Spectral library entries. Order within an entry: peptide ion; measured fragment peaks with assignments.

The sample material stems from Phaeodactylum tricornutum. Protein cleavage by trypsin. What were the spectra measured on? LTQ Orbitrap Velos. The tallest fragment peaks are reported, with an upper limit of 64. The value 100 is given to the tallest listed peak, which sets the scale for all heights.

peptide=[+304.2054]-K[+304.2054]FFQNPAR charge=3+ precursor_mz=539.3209
656.375:100 | 369.256:56 [b1^2] | 879.446:50 [y7] | 175.119:44 [y1] | 637.375:39 [b5^2]
699.386:28 | 736.426:28 | 735.421:27 | 732.378:23 [y6] | 201.184:22
442.790:21 [b2^2] | 219.194:20 | 203.183:19 | 158.081:17 | 585.309:17 [y5]
734.420:17 | 698.378:17 | 580.354:17 [b4^2] | 157.097:17 | 726.913:15
159.104:15 | 726.416:15 | 376.248:14 | 516.326:14 [b3^2] | 326.182:14 [y3-NH3]
205.190:14 | 221.194:13 | 163.098:13 | 305.208:13 | 1007.541:12
343.209:12 [y3] | 161.110:12 | 725.909:11 | 1311.734:11 | 451.316:10
160.088:10 | 162.094:10 | 457.251:10 [y4] | 533.646:9 [precursor-NH3^3] | 428.793:9
147.109:8 | 223.200:8 | 141.095:7 | 685.903:7 [b6^2] | 721.422:7 [b7^2]
110.071:7 | 502.328:7 | 1093.566:7 | 149.116:7 | 1165.640:7
145.107:7 | 511.317:7 | 1008.531:6 | 725.415:6 | 566.357:6
697.378:6 | 368.756:6 | 136.075:6 | 440.225:5 [y7^2] | 139.087:5
404.282:5 | 667.357:5 | 143.101:5 | 638.365:5
Posterior probability: 99%

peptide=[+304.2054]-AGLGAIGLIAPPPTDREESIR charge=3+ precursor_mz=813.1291
1067.087:100 [b19-NH3^2] | 648.832:52 [y11^2] | 1031.569:49 [y20^2] | 376.247:42 [b1] | 957.602:29 [b8]
947.017:29 [y18^2 iso1] | 1279.632:28 [y11-NH3] | 844.516:27 [b7] | 175.119:25 [y1] | 825.944:21 [y15^2]
946.520:21 [y18^2] | 674.411:20 [b5] | 640.318:18 [y11-NH3^2] | 395.214:18 [y6^2] | 1296.658:18 [y11]
422.762:17 | 1148.140:17 | 1110.095:17 | 1141.727:16 [b10] | 546.354:16 [b3]
787.495:13 [b6] | 684.350:13 [y12^2] | 1145.636:13 | 375.235:11 [y3] | 219.194:11
882.488:10 [y16^2] | 1003.561:10 [y19^2 iso1] | 1070.685:10 [b9] | 305.210:10 [cleaved tag] | 789.422:9 [y6]
807.131:9 [precursor-H2O^3] | 433.267:9 [b2] | 1145.126:8 | 603.369:8 [b4] | 591.794:8 [y10-NH3^2]
798.783:8 | 1182.572:8 [y10-NH3] | 1278.654:8 [y11-H2O] | 740.884:8 [y13^2] | 201.184:7
1350.678:7 [y12-NH3] | 1199.587:7 [y10] | 479.306:7 | 504.277:7 [y4] | 1108.088:7
149.116:7 | 918.009:6 [y17^2] | 518.356:6 [a3] | 1003.058:6 [y19^2] | 797.936:6
141.100:6 | 1132.135:6 [b20^2] | 394.249:5 | 1138.642:5 | 741.395:5
1068.617:5 | 223.201:5 | 470.296:5 | 145.102:5 | 1320.718:5
205.190:5 | 1367.699:5 [y12] | 1137.152:4 | 967.548:4 [b17^2]
Posterior probability: 99%

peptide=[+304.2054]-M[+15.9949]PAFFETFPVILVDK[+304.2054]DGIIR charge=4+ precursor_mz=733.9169
821.512:100 [y12^2] | 452.244:45 [b1] | 767.403:22 [b4] | 723.452:19 [y10^2] | 620.334:15 [b3]
548.010:14 [y12^3] | 666.909:14 [y9^2] | 310.671:13 | 1126.549:11 [b7-H2O] | 772.987:10 [y11^2]
945.568:10 [y14^2] | 895.045:10 [y13^2] | 1010.091:9 [y15^2] | 458.308:9 [y4] | 1084.127:8 [y16^2 iso1]
914.468:8 [b5] | 1144.560:8 [b7] | 610.367:8 [y8^2] | 197.128:7 [internal PV] | 360.156:7
1043.513:7 [b6] | 1157.159:7 [y17^2] | 384.204:7 | 169.134:6 [internal PV-CO] | 675.312:6
1083.626:5 [y16^2] | 310.213:5 [internal PVI] | 275.151:5 | 226.626:5 | 560.832:4 [y7^2]
503.321:4 [y6^2] | 1291.634:4 [b8] | 296.673:4 | 457.739:4 | 1332.805:4 [y9]
522.263:4 | 277.117:4 [internal FE] | 592.281:4 | 821.023:4 | 572.786:3
623.314:3 | 213.087:3 | 1337.793:3 | 564.281:3 | 1005.634:3 [y6]
563.778:3 | 305.208:3 | 597.024:3 | 1120.660:3 [y7] | 1219.715:3 [y8]
175.119:2 [y1] | 1292.613:2 | 1001.081:2 [y15-H2O^2] | 1642.033:2 [y12] | 703.394:2
1184.729:2 | 637.820:2 | 316.165:2 [internal PAF] | 141.103:2 | 507.221:2
1185.710:2 | 423.295:2 [internal PVIL] | 249.124:2 [internal TF] | 1148.161:2 [y17-H2O^2]
Posterior probability: 99%

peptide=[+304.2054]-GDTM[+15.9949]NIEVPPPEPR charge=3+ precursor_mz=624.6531
692.372:100 [y6] | 839.384:40 [b5] | 920.484:31 [y8] | 161.111:25 | 346.690:24 [y6^2]
158.081:23 | 319.140:21 | 272.172:21 [y2] | 163.098:21 | 595.320:20 [y5]
725.341:20 [b4] | 1081.508:18 [b7] | 791.441:18 [y7] | 159.104:17 | 578.303:15 [b3]
157.097:15 | 162.094:15 | 498.267:15 [y4] | 354.169:14 | 298.164:13 [y5^2]
248.103:13 | 451.316:12 | 390.177:12 | 160.088:10 | 420.195:10
454.228:9 | 219.193:9 | 305.208:9 | 476.739:9 | 477.261:9 [b2]
201.184:7 | 675.342:7 [y6-NH3] | 775.385:7 [b5-CH4SO] | 388.194:7 | 323.219:7
363.173:7 | 560.293:6 [b3-H2O] | 657.373:6 | 1017.514:6 [b7-CH4SO] | 221.194:6
857.461:6 | 102.055:5 [immonium E] | 1180.583:5 [b8] | 656.372:5 | 422.230:5
462.740:5 | 175.119:4 [y1] | 223.201:4 | 110.071:4 | 200.139:4
147.109:4 | 952.469:4 [b6] | 856.448:4 | 136.076:4 | 143.100:4
421.207:4 [internal PPPE] | 655.365:3 | 592.368:3 | 786.415:3 | 521.239:3
357.179:3 [internal NIE] | 591.373:3 | 126.055:3 | 1116.581:3 [b8-CH4SO]
Posterior probability: 99%

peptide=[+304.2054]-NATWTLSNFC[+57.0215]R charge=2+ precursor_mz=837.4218
419.253:100 [b1] | 1369.629:94 | 201.184:60 | 175.119:59 [y1] | 318.123:40 [y2-NH3]
897.423:36 [y7] | 1083.505:35 [y8] | 490.291:31 [b2] | 1255.587:31 [y10] | 683.290:28 [y5]
1184.549:27 [y9] | 203.184:26 | 159.092:23 [immonium W] | 219.194:23 | 591.339:22 [b3]
796.375:21 [y6] | 462.295:20 [a2] | 1352.619:19 | 145.108:19 | 147.109:17
465.192:17 [y3-NH3] | 158.092:17 [y1-NH3] | 161.110:16 | 305.210:15 [cleaved tag] | 1325.603:15
141.094:14 | 288.135:14 [internal TW] | 130.065:14 | 1527.723:14 | 1529.744:13
335.151:13 [y2] | 1265.564:13 | 579.231:13 [y4-NH3] | 349.150:13 [internal SNF] | 573.328:13 [b3-H2O]
878.459:13 [b5] | 159.103:13 | 391.260:12 [a1] | 143.101:12 | 112.087:12 [immonium R-NH3]
221.194:11 | 1530.719:11 | 133.043:11 [immonium C(cam)] | 482.219:10 [y3] | 272.107:10
777.415:9 [b4] | 1351.592:9 | 451.310:9 | 110.071:9 | 596.262:9 [y4]
1455.651:9 | 202.082:9 [internal SN] | 136.076:8 | 860.448:8 [b5-H2O] | 157.097:8
308.108:8 [internal FC[+57.0215]] | 165.118:8 | 304.226:7 | 666.263:7 [y5-NH3] | 749.427:7 [a4]
187.144:7 | 1512.738:7 | 205.190:6 | 1533.731:6
Posterior probability: 99%

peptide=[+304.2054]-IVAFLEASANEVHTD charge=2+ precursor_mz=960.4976
110.071:100 [immonium H] | 418.293:73 [b1] | 372.151:44 [y3] | 354.141:40 [y3-H2O] | 588.400:39 [b3]
735.468:35 [b4] | 517.362:31 [b2] | 201.184:23 | 305.209:22 [cleaved tag] | 977.592:21 [b6]
239.113:19 [internal HT] | 848.547:18 [b5] | 345.156:18 | 219.194:17 | 237.135:15 [internal VH]
203.183:14 | 145.106:14 | 175.119:14 | 390.298:13 [a1] | 451.316:12
244.093:10 [internal NE] | 143.100:10 | 141.096:9 | 102.055:9 [immonium E] | 136.076:8
424.777:8 | 1048.634:8 [b7] | 163.110:8 | 302.151:7 | 221.194:7
262.119:7 | 707.473:7 [a4] | 149.116:6 | 489.298:6 | 812.397:6
171.112:5 [internal VA] | 191.082:5 | 453.215:5 [y4-H2O] | 253.079:5 | 404.278:5
216.098:5 [internal NE-CO] | 161.111:5 | 518.352:5 | 163.087:5 | 159.104:5
205.190:5 | 489.361:5 [a2] | 223.203:5 | 368.240:5 | 157.096:5
458.241:5 | 219.113:5 [internal AF] | 715.321:5 | 195.088:4 | 233.165:4
199.179:4 | 129.103:4 | 101.071:4 | 473.196:4 | 363.167:4
193.107:4 | 187.144:4 | 811.906:4 | 197.129:4
Posterior probability: 99%